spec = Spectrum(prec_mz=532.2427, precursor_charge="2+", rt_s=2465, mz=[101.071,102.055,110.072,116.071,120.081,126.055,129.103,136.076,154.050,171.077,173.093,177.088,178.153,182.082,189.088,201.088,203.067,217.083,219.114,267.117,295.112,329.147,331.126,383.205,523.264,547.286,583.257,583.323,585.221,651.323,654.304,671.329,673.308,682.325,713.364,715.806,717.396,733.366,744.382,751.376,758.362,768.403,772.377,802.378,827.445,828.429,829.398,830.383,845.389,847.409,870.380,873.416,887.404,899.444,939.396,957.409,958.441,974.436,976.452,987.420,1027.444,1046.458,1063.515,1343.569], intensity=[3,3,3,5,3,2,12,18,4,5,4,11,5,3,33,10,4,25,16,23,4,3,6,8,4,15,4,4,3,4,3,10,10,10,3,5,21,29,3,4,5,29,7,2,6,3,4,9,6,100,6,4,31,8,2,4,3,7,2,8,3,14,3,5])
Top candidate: SENWRVDSA - near certain, 99%
Modifications: none | Chemical formula: C44H66N14O17 | Monoisotopic mass: 1062.4730 Da | Backbone bonds with an ion: 8 of 8 | Protein: Low molecular weight phosphotyrosine protein phosphatase (ACP1, P24666) | Organism: Homo sapiens
Peak labels: immonium E (102.055), y2 (177.088), a2 (189.088), int. DS (203.067), b2 (217.083), b3 (331.126), y5 (547.286), b5 (673.308), y6 (733.366), a6 (744.382), b6 (772.377), y7-H2O (829.398), y7-NH3 (830.383), y7 (847.409), b7-NH3 (870.380), b7 (887.404), b8-NH3 (957.409), y8-H2O (958.441), b8 (974.436), y8 (976.452)

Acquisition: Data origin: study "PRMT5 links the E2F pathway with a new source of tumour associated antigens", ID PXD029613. Species: Homo sapiens. HLA class I complexes immunoprecipitated with W6/32 antibody, eluted with acetic acid, peptides separated on ProSwift RP-1S into two pooled fractions (even/odd), label-free, Orbitrap Fusion Lumos. Sample conditions: strain: HCT116; material: colon cancer cells. The peptides were not produced by a protease digestion step. Acquired on Orbitrap Fusion Lumos.